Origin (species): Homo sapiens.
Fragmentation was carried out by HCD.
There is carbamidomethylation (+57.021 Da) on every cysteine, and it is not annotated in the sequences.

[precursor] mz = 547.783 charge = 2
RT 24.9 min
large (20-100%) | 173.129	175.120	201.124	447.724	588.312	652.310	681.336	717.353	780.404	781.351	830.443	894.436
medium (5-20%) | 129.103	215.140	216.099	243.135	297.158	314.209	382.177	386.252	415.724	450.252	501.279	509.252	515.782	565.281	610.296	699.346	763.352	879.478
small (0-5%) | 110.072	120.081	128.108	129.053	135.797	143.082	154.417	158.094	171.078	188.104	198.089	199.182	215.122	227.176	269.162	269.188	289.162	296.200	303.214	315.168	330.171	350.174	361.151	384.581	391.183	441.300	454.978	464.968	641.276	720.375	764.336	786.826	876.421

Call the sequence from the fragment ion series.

Charge 2+ and m/z 547.783 put the neutral mass of the precursor at 1093.551 Da.

In the y series, reading runs from the C-terminus and begins at water plus a proton (19.018):
y1 175.120: +156.102 = R
y2 303.214: +128.094 = K
y3 450.252: +147.038 = M(+15.99)
y4 565.281: +115.029 = D
y5 652.310: +87.029 = S
y6 781.351: +129.041 = E
y7 894.436: +113.085 = L/I
Mass difference, last y ion to MH+: 200.12 = a mass that would fit L/I + S, or T + V

From the N-terminus, the b series, with one proton (1.007) as its origin:
b2 201.124: +200.117 = a mass that would fit L/I + S, or T + V
b3 314.209: +113.085 = L/I

Together the steps give (200.117 Da)LESDM[+15.9949]KR, with each open stretch written as its mass. L = Leu or Ile.

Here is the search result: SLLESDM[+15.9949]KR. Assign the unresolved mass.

SL weighs 200.116, for the gap of 200.117.
The peptide's calculated mass is 1093.544 Da.

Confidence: confident, 99%
Ion assignments: 173.129 (a2) | 201.124 (b2) | 717.353 (y6-CH4SO) | 652.310 (y5) | 781.351 (y6) | 830.443 (y7-CH4SO) | 588.312 (y5-CH4SO) | 894.436 (y7) | 175.120 (y1) | 447.724 (y7^2+) | 243.135 (internal-LE) | 386.252 (y3-CH4SO) | 215.140 (internal-LE-CO) | 314.209 (b3) | 515.782 (p-CH4SO^2+) | 450.252 (y3) | 415.724 (y7-CH4SO^2+) | 763.352 (y6-H2O) | 382.177 (y6-H2O^2+) | 565.281 (y4) | 501.279 (y4-CH4SO) | 303.214 (y2) | 199.182 (internal-LL-CO) | 876.421 (y7-H2O) | 764.336 (y6-NH3) | 296.200 (b3-H2O) | 391.183 (y6^2+) | 227.176 (internal-LL) | 158.094 (y1-NH3)